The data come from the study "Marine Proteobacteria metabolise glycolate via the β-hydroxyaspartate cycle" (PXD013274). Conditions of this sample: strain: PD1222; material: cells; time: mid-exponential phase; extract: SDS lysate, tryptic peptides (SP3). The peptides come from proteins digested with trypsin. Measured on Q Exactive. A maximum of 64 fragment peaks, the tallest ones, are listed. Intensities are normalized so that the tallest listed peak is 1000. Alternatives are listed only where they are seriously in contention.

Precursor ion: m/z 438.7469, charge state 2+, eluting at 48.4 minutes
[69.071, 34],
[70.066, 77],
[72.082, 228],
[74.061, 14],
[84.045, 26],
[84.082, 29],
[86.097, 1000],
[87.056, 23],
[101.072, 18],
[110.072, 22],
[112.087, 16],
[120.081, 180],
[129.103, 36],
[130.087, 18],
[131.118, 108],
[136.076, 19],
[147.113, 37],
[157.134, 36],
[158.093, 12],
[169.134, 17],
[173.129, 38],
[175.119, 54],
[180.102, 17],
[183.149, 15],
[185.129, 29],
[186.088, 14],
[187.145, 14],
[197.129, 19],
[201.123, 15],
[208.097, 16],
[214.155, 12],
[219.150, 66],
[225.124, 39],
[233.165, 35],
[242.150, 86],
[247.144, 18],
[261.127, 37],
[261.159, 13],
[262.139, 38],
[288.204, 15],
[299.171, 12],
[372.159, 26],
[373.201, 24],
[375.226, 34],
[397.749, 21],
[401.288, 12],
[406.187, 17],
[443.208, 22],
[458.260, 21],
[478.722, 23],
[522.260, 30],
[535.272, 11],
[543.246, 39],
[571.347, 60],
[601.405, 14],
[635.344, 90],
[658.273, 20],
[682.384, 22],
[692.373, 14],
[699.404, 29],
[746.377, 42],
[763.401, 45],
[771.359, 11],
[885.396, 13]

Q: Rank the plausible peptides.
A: IQIM[+15.9949]IDK, probability 0.99

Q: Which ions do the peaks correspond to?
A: 84.045 -> imm. Q-NH3 | 84.082 -> imm. K-NH3 | 86.097 -> imm. L/I | 101.072 -> imm. Q | 129.103 -> y1-H2O+ | 130.087 -> y1-NH3+ | 147.113 -> y1+ | 214.155 -> a2+ | 225.124 -> b2-NH3+ | 242.150 -> b2+ | 261.127 -> internal IM[+15.9949] | 262.139 -> y2+ | 373.201 -> y6-H2O++ | 375.226 -> y3+ | 458.260 -> y4-CH4SO+ | 522.260 -> y4+ | 571.347 -> y5-CH4SO+ | 635.344 -> y5+ | 699.404 -> y6-CH4SO+ | 746.377 -> y6-NH3+ | 763.401 -> y6+

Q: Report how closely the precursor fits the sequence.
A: Calc. m/z 438.7466, error +0.7 ppm.

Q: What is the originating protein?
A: Aconitase (Pden_4567, A1BAT6), residues 657 to 663.

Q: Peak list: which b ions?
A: b2.

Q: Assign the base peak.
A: The signal at m/z 86.097 corresponds to imm. L/I, namely the immonium ion of leucine or isoleucine.